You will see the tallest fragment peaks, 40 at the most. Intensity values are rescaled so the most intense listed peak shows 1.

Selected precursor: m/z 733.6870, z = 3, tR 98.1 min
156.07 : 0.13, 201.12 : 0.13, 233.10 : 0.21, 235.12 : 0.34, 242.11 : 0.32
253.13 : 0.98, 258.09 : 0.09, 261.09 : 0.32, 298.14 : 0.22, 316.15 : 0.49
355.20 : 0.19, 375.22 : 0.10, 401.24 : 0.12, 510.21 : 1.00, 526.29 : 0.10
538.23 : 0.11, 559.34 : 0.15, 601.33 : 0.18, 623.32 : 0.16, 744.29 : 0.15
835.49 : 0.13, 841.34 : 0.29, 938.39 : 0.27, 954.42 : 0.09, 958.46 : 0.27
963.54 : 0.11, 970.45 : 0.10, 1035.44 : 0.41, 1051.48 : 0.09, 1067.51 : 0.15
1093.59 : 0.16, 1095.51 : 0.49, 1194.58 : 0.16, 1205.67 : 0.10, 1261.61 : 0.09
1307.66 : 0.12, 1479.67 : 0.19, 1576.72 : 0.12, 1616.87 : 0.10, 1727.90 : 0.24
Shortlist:
* LSDLPPPPPMDTSDLIPC[+57.0215]PH, 90%
Mods: carbamidomethylation on C18 | Chemical formula: C97H151N23O31S2 | Monoisotopic mass: 2198.0388 Da | Observed mass: 2198.039 Da | Stretches of unproven order: L1-S2, L4-P5, P8-T12, S13-I16, P17-C18, P19-H20
Peak assignments: y2 253.13, y4 510.21, y13 1479.67, y14 1576.72, b2 201.12, b3 316.15, b5 526.29, b12 1261.61, y2-H2O 235.12, b3-H2O 298.14, internal PPPMD 538.23

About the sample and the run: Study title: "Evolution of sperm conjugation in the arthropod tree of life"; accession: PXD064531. The study traces how sperm conjugation evolved across arthropods and uses comparative proteomics of spermatostyles (sperm conjugate structures) from true bugs to test for molecular convergence with beetles. Spermatostyles pooled from several males were prepared in two replicate samples per species, each split into four gel slices. Conditions of this sample: organism: Cuerna striata; material: spermatostyles (pooled from several males); extract: SDS-PAGE gel slice, in-gel tryptic digest; fraction: gel slice 4. Enzyme: trypsin. Spectrometer: Orbitrap Fusion Lumos.